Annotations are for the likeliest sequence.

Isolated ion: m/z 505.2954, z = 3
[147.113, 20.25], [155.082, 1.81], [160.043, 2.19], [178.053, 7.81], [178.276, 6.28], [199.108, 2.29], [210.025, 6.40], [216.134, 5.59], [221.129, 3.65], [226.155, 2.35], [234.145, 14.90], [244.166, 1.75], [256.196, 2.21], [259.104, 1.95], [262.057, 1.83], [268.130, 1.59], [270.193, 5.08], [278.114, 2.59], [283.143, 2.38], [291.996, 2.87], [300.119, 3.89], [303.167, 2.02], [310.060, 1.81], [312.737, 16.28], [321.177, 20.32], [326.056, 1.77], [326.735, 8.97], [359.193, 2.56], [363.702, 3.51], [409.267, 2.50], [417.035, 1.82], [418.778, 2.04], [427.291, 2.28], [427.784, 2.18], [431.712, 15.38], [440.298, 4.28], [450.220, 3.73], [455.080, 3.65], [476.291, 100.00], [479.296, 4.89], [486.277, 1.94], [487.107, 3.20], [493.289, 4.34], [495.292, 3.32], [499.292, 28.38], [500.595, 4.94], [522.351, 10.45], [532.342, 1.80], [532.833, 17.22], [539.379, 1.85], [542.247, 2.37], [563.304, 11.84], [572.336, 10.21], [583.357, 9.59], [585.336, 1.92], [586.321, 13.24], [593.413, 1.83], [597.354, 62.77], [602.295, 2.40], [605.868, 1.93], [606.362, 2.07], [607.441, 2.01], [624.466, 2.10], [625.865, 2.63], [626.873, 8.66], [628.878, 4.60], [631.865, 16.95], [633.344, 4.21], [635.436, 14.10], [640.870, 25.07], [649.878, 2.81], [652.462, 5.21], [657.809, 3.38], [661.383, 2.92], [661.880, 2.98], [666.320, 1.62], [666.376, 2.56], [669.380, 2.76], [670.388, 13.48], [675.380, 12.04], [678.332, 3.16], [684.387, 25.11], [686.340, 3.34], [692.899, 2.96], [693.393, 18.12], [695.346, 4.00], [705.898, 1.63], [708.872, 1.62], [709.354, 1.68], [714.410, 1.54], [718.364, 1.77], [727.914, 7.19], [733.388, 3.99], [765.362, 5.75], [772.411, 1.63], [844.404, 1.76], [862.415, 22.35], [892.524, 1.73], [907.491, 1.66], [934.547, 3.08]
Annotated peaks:
mz,ion
147.113,y1
234.145,y2
321.177,y3
450.220,y4
563.304,y5
678.332,y6
765.362,y7
862.415,y8
431.712,y8++
539.379,b4
270.193,b4++
652.462,b5
326.735,b5++
418.778,b7++
476.291,b8++
532.833,b9++
597.354,b10++
640.870,b11++
684.387,b12++
216.134,y2-H2O
303.167,y3-H2O
844.404,y8-H2O
670.388,y12-H2O++
409.267,b3-NH3
522.351,b4-NH3
635.436,b5-NH3
934.547,b8-NH3
631.865,b11-H2O++
675.380,b12-H2O++
624.466,a5
499.292,precursor-H2O+++
300.119,internal-PSD
542.247,internal-PSDIE
Sequences that fit: {"RRILIPSDIESSK": "99%"}
Modifications: none; Formula: C65H116N20O21; Monoisotopic mass: 1512.8624 Da; Error: +1.3 ppm; Intensity explained: 66%; Bond coverage: 9 of 12; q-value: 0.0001; Species: Homo sapiens; Residues the ladder does not order: R1-L4

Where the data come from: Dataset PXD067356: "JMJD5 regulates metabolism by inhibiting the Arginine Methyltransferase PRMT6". Species in the dataset: Homo sapiens and Mus musculus. Conditions of this sample: genotype: JMJD5 wild type. Digestion of the proteins employed trypsin. Note that the data were acquired on Orbitrap Fusion Lumos with HCD fragmentation.